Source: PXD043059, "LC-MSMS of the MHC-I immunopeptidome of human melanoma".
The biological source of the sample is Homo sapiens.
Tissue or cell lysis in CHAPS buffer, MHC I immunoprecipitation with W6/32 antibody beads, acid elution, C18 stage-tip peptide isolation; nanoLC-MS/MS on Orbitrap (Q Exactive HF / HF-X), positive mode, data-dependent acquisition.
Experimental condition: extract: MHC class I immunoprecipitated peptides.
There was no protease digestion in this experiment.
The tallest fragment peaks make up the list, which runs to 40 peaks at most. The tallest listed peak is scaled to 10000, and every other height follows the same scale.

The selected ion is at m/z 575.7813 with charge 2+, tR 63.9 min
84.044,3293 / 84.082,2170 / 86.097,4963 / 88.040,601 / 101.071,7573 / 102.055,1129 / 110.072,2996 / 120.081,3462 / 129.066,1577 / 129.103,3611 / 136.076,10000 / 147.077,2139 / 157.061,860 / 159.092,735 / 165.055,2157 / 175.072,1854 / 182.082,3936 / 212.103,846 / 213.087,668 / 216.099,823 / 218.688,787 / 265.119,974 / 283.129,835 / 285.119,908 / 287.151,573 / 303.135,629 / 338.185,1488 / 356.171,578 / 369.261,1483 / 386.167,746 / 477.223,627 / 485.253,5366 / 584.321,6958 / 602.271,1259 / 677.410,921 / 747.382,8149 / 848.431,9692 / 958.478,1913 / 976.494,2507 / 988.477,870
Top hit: SSQTYVFRY
How sure: firm, 99%
Modifications: none; Calculated mass: 1149.5455 Da; Mass error: +2.2 ppm; Bonds covered: 7 of 8; Protein's organism: Homo sapiens; Residues whose order the peaks leave open: none
Assigned peaks:
mz,ion
182.082,y1
338.185,y2
485.253,y3
584.321,y4
747.382,y5
848.431,y6
976.494,y7
175.072,b2
303.135,b3
958.478,y7-H2O
157.061,b2-H2O
285.119,b3-H2O
386.167,b4-H2O
147.077,a2
216.099,int SQ
265.119,int TY
84.044,imm. Q-NH3
101.071,imm. Q
120.081,imm. F
136.076,imm. Y